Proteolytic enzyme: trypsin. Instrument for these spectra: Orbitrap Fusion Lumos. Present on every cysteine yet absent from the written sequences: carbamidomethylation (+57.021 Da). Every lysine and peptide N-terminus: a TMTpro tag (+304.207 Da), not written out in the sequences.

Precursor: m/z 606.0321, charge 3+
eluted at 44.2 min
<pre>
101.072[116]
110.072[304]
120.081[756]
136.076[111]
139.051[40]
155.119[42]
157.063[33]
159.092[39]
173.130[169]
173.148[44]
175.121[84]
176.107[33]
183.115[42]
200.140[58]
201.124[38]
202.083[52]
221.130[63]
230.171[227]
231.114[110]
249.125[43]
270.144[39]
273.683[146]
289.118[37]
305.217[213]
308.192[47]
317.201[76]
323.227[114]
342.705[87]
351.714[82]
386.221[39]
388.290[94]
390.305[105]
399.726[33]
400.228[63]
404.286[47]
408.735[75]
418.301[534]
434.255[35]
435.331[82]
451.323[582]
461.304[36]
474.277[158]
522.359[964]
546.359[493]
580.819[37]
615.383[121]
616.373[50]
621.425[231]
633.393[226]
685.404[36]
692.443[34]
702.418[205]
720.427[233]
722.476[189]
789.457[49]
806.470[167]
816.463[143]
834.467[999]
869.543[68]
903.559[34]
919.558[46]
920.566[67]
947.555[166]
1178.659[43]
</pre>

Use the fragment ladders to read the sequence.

The precursor is at m/z 606.0321, its charge is 3+, and its neutral mass is 1815.074 Da.

The y series goes from the C-terminus, and its starting value is water plus a proton (19.018):
y1 451.323: +432.305 = K(+304.21)
y2 522.359: +71.036 = A
y3 621.425: +99.066 = V
y4 722.476: +101.051 = T
y5 869.543: +147.067 = F
Subtract the last y ion from the whole peptide (MH+): 946.54 = a gap, left open

b series, read from the N-terminus, starting from a proton (1.007):
b1 418.301: +417.294 = L/I with the terminal +304.21
b2 546.359: +128.058 = Q
b3 633.393: +87.034 = S
b4 720.427: +87.034 = S
b5 834.467: +114.040 = N
b6 947.555: +113.088 = L/I

Peptide match LQSSNIFTVAK; calc. mass 1815.075 Da. The mass differences alone cannot distinguish L from I.

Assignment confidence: 0.99
Labelled peaks: y1 at 451.323; y2 at 522.359; y3 at 621.425; y4 at 722.476; y5 at 869.543; b1 at 418.301; b2 at 546.359; b3 at 633.393; b4 at 720.427; b5 at 834.467; b6 at 947.555; b3-H2O at 615.383; b4-H2O at 702.418; b5-H2O at 816.463; a1 at 390.305; a5 at 806.470; a6 at 919.558; TV-CO internal at 173.130; TV-H2O internal at 183.115; TV internal at 201.124; SN internal at 202.083; FT-CO internal at 221.130; FT-H2O internal at 231.114; FT internal at 249.125; imm Q at 101.072; imm F at 120.081; cleaved tag at 305.217